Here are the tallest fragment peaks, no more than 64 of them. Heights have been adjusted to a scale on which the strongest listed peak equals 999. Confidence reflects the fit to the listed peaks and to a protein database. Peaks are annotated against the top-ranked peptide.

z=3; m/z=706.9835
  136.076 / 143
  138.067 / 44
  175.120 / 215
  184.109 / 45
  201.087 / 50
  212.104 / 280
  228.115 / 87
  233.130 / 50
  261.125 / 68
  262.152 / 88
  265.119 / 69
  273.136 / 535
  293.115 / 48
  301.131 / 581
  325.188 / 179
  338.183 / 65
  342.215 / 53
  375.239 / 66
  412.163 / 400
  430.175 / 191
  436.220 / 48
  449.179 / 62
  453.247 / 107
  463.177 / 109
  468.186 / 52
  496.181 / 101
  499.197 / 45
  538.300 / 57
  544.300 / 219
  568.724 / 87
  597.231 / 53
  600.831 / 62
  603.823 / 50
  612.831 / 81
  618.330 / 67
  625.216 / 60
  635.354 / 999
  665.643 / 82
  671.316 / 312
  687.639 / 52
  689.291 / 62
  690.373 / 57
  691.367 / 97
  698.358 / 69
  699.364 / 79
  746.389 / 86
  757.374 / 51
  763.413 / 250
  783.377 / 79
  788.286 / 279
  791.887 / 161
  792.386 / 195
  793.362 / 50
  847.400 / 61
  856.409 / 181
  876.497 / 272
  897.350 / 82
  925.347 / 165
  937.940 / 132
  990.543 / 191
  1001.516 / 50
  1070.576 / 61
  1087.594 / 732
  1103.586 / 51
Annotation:
y1 +R: 175.120
y2 +S: 262.152
y3 +L: 375.239
y4 +Y: 538.300
y5 +P: 635.354
y6 +Q: 763.413
y7 +L: 876.497
y8 +N: 990.543
y9 +P: 1087.594
y9(2+): 544.300
b2 +HY: 301.131
b3 +E: 430.175
y5-17: 618.330
y6-17: 746.389
y9-17: 1070.576
b3-18: 412.163
a2: 273.136
internal PN-28: 184.109
internal PN: 212.104
internal PY-28: 233.130
internal PY: 261.125
internal YE-28: 265.119
internal YE: 293.115
internal PNL: 325.188
internal PNLQ: 453.247
imm. Y: 136.076
Call: HYEC[Carbamidomethyl]SSDH[Oxidation]PNLQPYLSR (45%)

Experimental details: Taxon: Homo sapiens. The sample: material: lens fiber cells; extract: urea-insoluble fraction. Enzymatic digestion was performed using trypsin. Instrument = Q Exactive; fragmentation = HCD.